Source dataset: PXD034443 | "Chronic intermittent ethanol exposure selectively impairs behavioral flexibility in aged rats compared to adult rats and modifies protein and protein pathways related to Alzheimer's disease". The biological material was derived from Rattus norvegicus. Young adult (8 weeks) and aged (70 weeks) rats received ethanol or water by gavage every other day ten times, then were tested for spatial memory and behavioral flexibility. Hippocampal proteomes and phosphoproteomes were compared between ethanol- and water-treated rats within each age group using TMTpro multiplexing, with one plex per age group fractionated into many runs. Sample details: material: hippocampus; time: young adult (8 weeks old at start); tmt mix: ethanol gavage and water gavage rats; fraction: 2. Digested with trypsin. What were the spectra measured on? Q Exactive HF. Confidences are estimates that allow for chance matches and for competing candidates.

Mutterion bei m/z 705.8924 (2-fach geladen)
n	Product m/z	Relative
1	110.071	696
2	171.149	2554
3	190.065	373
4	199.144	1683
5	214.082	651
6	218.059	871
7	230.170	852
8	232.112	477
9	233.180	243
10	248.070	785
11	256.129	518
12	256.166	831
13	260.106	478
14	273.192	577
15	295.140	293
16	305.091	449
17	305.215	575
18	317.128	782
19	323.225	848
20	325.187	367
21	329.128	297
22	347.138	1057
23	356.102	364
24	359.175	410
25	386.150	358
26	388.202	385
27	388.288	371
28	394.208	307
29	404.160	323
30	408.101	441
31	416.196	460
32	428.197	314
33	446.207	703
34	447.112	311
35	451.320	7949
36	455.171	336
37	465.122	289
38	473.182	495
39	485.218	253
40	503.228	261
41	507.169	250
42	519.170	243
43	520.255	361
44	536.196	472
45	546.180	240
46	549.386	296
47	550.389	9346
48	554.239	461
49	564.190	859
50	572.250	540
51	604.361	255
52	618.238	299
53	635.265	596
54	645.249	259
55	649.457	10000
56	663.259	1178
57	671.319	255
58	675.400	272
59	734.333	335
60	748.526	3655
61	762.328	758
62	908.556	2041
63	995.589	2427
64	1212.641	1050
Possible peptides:
1. VVGC(cam)SC(cam)VVVK(tmtpro)	firm
Mods: carbamidomethylation on C4, carbamidomethylation on C6 and a TMTpro tag on K10
Calculated monoisotopic mass: 1409.7695 Da
Precursor error: +0.5 ppm
Matched intensity: 81%
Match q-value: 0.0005
Neutral mass: 1409.770 Da
Residues the ladder does not order: none
Peak identities: 649.457 y3; 550.389 y2; 451.320 y1; 748.526 y4; 171.149 a2; 995.589 y6; 908.556 y5; 199.144 b2; 663.259 b6; 347.138 int. SC(cam)V; 1212.641 y8; 218.059 int. GC(cam); 256.166 b3; 248.070 int. C(cam)S; 317.128 int. VGC(cam); 762.328 b7; 446.207 int. SC(cam)VV; 635.265 a6; 305.215 intact tag; 260.106 int. C(cam)V; 232.112 int. C(cam)V-CO; 416.196 b4; 305.091 int. GC(cam)S; 408.101 int. C(cam)SC(cam); 359.175 int. C(cam)VV; 388.202 a4; 190.065 int. GC(cam)-CO; 734.333 a7; 404.160 int. VGC(cam)S; 329.128 int. SC(cam)V-H2O; 465.122 int. GC(cam)SC(cam); 503.228 b5; 645.249 b6-H2O; 485.218 b5-H2O; 507.169 int. C(cam)SC(cam)V